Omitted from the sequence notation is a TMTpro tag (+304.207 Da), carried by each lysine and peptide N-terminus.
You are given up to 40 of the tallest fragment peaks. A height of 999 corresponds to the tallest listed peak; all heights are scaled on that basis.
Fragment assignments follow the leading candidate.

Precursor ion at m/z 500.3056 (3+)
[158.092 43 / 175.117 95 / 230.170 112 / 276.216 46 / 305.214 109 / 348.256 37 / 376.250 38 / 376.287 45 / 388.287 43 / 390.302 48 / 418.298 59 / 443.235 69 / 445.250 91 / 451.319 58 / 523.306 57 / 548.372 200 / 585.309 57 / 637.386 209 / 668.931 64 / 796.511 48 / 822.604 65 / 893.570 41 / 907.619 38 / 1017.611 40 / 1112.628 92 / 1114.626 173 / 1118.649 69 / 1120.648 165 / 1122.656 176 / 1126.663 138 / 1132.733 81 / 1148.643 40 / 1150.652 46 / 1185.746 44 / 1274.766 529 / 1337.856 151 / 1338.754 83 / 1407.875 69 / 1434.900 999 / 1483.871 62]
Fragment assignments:
175.12,y1 +R
445.25,y5
418.30,b1 +L
907.62,b3 +KG
158.09,y1-NH3
585.31,y7-CH4SO
1017.61,y8-CH4SO
1132.73,b6-CH4SO
390.30,a1
822.60,a2
305.21,cleaved tag
Proposed sequence: LKGM[+15.9949]AAAGR - probable, 90%
PTMs: oxidation on M4 | Chemical formula: C52[13C]14H117N15[15N]4O17S | Theoretical neutral mass: 1497.8947 Da | Bonds covered: 4 of 8 | Neutral mass: 1497.895 Da

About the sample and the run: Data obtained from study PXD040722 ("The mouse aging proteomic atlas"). organism=Mus musculus. Conditions of this sample: strain: C57BL/6J; genotype: wild type; mixed in run: ages 6, 15, 24 and 30 months. Cleaved with trypsin. Which instrument? Orbitrap Fusion Lumos.